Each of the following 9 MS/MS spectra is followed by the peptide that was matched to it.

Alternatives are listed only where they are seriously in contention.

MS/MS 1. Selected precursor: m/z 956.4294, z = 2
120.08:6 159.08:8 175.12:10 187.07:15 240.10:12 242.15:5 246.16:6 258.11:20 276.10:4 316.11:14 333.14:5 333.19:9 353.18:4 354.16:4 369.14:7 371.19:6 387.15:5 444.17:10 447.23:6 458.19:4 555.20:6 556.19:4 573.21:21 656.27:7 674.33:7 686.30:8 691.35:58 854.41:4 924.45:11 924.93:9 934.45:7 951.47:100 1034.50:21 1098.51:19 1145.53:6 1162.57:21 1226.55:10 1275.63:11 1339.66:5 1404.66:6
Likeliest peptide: DAEQELQM[Oxidation]PYPFNSAR
Conf.: 0.99
Assignments:
- y1 +R, 175.12
- y2 +A, 246.16
- y3 +S, 333.19
- y4 +N, 447.23
- y6 +PF, 691.35
- y7 +Y, 854.41
- y8 +P, 951.47
- y9 +M[Oxidation], 1098.51
- y10 +Q, 1226.55
- y11 +L, 1339.66
- b2 +DA, 187.07
- b3 +E, 316.11
- b4 +Q, 444.17
- b5 +E, 573.21
- b6 +L, 686.30
- y6-NH3, 674.33
- y8-NH3, 934.45
- y9-CH4SO, 1034.50
- y10-CH4SO, 1162.57
- b5-H2O, 555.20
- b5-NH3, 556.19
- a2, 159.08
- int. EQ-H2O, 240.10
- int. LQ, 242.15
- int. EQ, 258.11
- int. QM[Oxidation], 276.10
- int. QEL-H2O, 353.18
- int. EQE-H2O, 369.14
- int. QEL, 371.19
- int. EQE, 387.15
- int. AEQE, 458.19
- imm(F), 120.08

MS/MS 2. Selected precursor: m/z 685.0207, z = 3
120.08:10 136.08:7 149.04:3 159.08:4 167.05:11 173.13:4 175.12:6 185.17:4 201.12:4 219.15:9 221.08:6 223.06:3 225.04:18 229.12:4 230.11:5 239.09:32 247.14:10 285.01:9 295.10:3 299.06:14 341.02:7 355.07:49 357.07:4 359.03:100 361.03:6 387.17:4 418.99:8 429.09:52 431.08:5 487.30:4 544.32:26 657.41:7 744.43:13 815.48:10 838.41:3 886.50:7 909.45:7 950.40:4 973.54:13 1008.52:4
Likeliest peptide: QFQTQYGNISAASIGAIQR
Conf.: 0.90
Assignments:
- y1 +R, 175.12
- y4 +AIQ, 487.30
- y5 +G, 544.32
- y6 +I, 657.41
- y7 +S, 744.43
- y8 +A, 815.48
- y9 +A, 886.50
- y10 +S, 973.54
- b3-NH3, 387.17
- b8-NH3, 950.40
- int. SAA, 230.11
- imm(F), 120.08
- imm(Y), 136.08

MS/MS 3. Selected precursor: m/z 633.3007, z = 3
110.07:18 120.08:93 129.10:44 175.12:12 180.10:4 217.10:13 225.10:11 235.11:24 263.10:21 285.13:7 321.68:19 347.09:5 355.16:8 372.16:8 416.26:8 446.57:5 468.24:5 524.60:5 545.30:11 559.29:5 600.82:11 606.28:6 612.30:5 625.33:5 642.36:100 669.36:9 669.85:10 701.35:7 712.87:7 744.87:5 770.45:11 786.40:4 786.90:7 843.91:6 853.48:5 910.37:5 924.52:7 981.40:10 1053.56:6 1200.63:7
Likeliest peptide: FDFSHFEAM[Oxidation]KPEQIR
Conf.: 0.99
Assignments:
- y1 +R, 175.12
- y3 +QI, 416.26
- y4 +E, 545.30
- y5 +P, 642.36
- y5(2+), 321.68
- y6 +K, 770.45
- y9(2+) +EAM[Oxidation], 559.29
- y11(2+) +HF, 701.35
- y12(2+) +S, 744.87
- b2 +FD, 263.10
- b7, 910.37
- b8 +A, 981.40
- y5-NH3, 625.33
- y9-CH4SO, 1053.56
- y10-CH4SO, 1200.63
- y11-CH4SO(2+), 669.36
- y12-CH4SO(2+), 712.87
- a2, 235.11
- int. SH, 225.10
- int. HF, 285.13
- int. PEQ, 355.16
- int. FSH, 372.16
- imm(H), 110.07
- imm(F), 120.08
- y11-CH4SO(2+)+i, 669.85

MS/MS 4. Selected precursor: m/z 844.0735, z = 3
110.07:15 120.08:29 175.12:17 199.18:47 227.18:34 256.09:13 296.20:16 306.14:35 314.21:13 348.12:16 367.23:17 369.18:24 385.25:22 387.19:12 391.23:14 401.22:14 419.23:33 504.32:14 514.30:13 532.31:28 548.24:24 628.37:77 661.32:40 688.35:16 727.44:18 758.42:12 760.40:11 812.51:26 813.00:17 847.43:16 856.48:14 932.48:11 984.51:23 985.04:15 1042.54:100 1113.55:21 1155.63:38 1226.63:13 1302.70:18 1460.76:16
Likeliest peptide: DASLVAGQTFTFTTDQSVIGNSDR
Conf.: 0.90
Assignments:
- y1 +R, 175.12
- y5, 548.24
- y6 +I, 661.32
- y7 +V, 760.40
- y8 +S, 847.43
- b4, 387.19
- b3-H2O, 256.09
- b4-H2O, 369.18
- imm(F), 120.08

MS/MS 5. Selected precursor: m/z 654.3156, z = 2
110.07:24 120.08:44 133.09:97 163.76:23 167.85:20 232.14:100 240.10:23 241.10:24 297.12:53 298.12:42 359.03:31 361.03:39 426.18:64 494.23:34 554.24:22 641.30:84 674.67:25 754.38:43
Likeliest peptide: [Gln->pyro-Glu]-QWQQLFFDGR
Conf.: 0.99
Assignments:
- y2 +GR, 232.14
- y4 +FD, 494.23
- y5 +F, 641.30
- y6 +L, 754.38
- b2 +[Gln->pyro-Glu]-QW, 298.12
- b3 +Q, 426.18
- b4 +Q, 554.24
- imm(F), 120.08

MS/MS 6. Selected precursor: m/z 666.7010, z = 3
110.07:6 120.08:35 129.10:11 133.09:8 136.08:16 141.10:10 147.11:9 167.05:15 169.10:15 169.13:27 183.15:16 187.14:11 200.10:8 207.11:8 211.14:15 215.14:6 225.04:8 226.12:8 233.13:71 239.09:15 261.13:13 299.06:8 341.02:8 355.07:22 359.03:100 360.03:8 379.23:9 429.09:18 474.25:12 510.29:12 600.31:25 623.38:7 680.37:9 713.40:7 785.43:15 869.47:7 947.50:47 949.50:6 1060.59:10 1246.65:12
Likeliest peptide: M[Oxidation]LPAPLLGEIPHLPQAER
Conf.: 0.90
Assignments:
- y5, 600.31
- y6 +L, 713.40
- y8 +PH, 947.50
- y8(2+), 474.25
- y9 +I, 1060.59
- y11 +GE, 1246.65
- y12(2+) +L, 680.37
- y14(2+) +PL, 785.43
- y16(2+) +PA, 869.47
- b2 +M[Oxidation]L, 261.13
- a2, 233.13
- int. LPAP, 379.23
- int. PLLGE, 510.29
- int. PLLGEI, 623.38
- imm(H), 110.07

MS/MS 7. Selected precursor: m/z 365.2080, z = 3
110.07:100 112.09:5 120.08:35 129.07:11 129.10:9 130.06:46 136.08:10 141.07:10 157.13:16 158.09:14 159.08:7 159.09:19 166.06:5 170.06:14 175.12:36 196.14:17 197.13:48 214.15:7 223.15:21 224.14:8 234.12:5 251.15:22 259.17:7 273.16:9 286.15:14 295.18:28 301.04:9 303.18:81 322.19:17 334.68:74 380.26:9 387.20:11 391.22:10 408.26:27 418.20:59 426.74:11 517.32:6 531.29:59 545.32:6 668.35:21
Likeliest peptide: QLALHIDGAR
Conf.: 0.99
Assignments:
- y1 +R, 175.12
- y3 +GA, 303.18
- y4 +D, 418.20
- y5 +I, 531.29
- y6 +H, 668.35
- y6(2+), 334.68
- y7(2+) +L, 391.22
- y8(2+) +A, 426.74
- y1-NH3, 158.09
- y3-NH3, 286.15
- b2-H2O, 224.14
- b3-H2O, 295.18
- b4-H2O, 408.26
- b5-H2O, 545.32
- b5-H2O(2+), 273.16
- a2, 214.15
- int. GA, 129.07
- int. LH-CO, 223.15
- int. LH, 251.15
- int. ALH, 322.19
- imm(H), 110.07
- imm(R-NH3), 112.09

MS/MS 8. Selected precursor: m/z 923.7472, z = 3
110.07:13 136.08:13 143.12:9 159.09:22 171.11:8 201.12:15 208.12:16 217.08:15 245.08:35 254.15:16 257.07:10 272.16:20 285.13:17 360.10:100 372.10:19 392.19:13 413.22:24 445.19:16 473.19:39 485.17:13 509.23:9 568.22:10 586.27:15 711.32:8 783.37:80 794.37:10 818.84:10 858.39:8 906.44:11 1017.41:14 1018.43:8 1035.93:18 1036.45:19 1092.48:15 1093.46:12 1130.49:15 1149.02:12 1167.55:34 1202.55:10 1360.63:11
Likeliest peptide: DEDIIIFTADHGC[Carbamidomethyl]DPTWPGTDHTR
Conf.: 0.90
Assignments:
- y3 +HTR, 413.22
- y7, 783.37
- y7(2+), 392.19
- y10 +PTW, 1167.55
- y14(2+), 818.84
- y18(2+), 1035.93
- y19(2+) +I, 1092.48
- y20(2+) +I, 1149.02
- b2 +DE, 245.08
- b3 +D, 360.10
- b4 +I, 473.19
- b5 +I, 586.27
- a2, 217.08
- a4, 445.19
- imm(H), 110.07
- imm(W), 159.09

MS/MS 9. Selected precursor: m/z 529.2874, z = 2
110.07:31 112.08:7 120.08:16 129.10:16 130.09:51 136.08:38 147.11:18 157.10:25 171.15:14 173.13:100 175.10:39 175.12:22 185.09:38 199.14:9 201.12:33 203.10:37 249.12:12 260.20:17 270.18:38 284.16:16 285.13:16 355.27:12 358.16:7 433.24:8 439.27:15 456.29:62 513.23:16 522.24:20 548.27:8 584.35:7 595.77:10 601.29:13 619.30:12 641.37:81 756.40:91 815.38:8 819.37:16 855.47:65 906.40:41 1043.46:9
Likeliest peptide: TTVDGQPALR
Conf.: 0.99
Assignments:
- y1 +R, 175.12
- y4 +PAL, 456.29
- y5 +Q, 584.35
- y6 +G, 641.37
- y7 +D, 756.40
- y8 +V, 855.47
- b2 +TT, 203.10
- y4-NH3, 439.27
- b2-H2O, 185.09
- b3-H2O, 284.16
- int. TV-CO, 173.13
- int. TV, 201.12

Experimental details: The proteins were cleaved with trypsin. Instrument and fragmentation method: Q Exactive, HCD.